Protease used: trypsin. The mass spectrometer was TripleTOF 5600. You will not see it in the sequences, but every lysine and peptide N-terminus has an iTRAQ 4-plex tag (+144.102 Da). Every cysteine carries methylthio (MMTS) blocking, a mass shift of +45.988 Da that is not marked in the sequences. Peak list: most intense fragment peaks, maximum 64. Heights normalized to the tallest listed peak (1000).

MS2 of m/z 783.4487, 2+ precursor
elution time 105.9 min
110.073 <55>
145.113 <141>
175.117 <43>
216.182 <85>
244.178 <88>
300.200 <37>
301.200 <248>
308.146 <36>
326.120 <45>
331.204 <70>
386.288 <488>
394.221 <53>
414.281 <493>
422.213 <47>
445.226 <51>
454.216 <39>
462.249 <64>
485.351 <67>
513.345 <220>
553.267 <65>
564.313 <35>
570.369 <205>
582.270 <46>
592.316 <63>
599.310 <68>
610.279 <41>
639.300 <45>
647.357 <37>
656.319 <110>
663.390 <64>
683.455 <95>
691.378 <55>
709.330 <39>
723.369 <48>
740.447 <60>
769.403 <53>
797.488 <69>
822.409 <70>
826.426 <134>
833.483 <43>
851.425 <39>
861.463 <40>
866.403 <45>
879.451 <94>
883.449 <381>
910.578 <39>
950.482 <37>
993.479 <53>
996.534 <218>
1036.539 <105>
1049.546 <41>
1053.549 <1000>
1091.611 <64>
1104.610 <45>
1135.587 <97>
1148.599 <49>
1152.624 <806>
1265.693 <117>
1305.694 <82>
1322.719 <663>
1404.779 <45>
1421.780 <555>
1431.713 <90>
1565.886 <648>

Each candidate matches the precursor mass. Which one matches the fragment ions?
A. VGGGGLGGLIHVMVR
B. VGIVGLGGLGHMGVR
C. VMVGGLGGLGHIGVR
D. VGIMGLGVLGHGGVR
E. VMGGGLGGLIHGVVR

B

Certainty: high, 99%
Fragment matches: Imm-H at 110.073 | y1 at 175.117 | a1 at 216.182 | b1 at 244.178 | b2 at 301.200 | y3 at 331.204 | a3 at 386.288 | b3 at 414.281 | y4-NH3 at 445.226 | y4 at 462.249 | a4 at 485.351 | b4 at 513.345 | b5 at 570.369 | y5-NH3 at 582.270 | y5 at 599.310 | y6-NH3 at 639.300 | y6 at 656.319 | b6 at 683.455 | y7 at 769.403 | b8 at 797.488 | y8 at 826.426 | y9 at 883.449 | b9 at 910.578 | y10 at 996.534 | y11-NH3 at 1036.539 | y11 at 1053.549 | y12-NH3 at 1135.587 | y12 at 1152.624 | y13 at 1265.693 | y14-NH3 at 1305.694 | y14 at 1322.719 | parent at 1565.886